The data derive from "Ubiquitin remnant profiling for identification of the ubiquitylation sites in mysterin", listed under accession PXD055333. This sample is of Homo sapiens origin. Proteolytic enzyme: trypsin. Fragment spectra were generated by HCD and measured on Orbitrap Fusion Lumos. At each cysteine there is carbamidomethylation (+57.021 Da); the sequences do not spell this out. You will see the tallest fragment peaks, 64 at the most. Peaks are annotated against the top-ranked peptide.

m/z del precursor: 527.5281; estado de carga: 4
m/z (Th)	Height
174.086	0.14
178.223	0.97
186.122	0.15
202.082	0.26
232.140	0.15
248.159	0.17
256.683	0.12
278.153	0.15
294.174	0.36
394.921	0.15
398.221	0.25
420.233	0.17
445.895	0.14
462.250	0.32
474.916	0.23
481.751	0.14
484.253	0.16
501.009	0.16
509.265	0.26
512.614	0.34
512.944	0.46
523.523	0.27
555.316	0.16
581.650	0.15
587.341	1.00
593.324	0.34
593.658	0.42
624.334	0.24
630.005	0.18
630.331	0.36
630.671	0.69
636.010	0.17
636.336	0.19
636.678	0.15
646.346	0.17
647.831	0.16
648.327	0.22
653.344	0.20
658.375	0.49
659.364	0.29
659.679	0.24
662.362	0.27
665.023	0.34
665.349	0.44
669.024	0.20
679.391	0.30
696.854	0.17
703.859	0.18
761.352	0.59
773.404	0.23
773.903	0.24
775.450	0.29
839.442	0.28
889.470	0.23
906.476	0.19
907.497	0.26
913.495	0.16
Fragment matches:
y2 248.159
y5 587.341
y5 2+ 294.174
y6 658.375
y7 2+ 398.221
y9 2+ 462.250
y13 3+ 474.916
y14 3+ 512.614
y15 2+ 889.470
y15 3+ 593.324
y16 3+ 636.010
y17 3+ 665.023
b2 202.082
y9-NH3 906.476
b11-H2O 2+ 647.831
b11-NH3 2+ 648.327
a2 174.086
y14 3+ iso1 512.944
y15 3+ iso1 593.658
Peptide: NSQK(gg)IDRLDGAHAPELTK (99%)
Mods: a diglycine remnant of ubiquitin on K4
Calculated mass: 2106.0818 Da
Intensity explained: 39%
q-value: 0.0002
Source protein: Glutaredoxin-3 (GLRX3, O76003)
Position in protein: 93-110
Observed mass: 2106.083 Da
Order taken from the database: D6-D9, G10-A11, P14-L16, T17-K18